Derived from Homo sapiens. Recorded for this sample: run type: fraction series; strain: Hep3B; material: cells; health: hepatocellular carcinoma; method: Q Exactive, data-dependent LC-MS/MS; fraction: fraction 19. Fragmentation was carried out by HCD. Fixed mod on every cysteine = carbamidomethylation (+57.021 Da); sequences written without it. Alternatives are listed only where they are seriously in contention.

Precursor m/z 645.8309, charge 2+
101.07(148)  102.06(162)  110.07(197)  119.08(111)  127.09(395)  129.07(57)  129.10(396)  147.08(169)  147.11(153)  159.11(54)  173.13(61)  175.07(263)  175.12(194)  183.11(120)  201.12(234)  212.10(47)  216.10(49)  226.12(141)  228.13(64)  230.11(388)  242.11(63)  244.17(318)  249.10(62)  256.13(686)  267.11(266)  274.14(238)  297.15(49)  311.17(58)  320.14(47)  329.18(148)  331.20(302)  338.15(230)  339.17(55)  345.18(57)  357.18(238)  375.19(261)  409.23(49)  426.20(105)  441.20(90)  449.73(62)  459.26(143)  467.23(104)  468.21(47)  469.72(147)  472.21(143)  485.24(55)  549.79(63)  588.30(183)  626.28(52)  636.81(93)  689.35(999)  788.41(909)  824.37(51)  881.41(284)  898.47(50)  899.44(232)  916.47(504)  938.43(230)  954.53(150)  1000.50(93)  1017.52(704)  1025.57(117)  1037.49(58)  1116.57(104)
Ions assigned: y1+ +R at 175.12 | b10+ at 1116.57 | immonium Q at 101.07 | immonium E at 102.06
Peptide call: (carb)-ETTQVTEKGVR (35%)
Observed mass: 1289.647 Da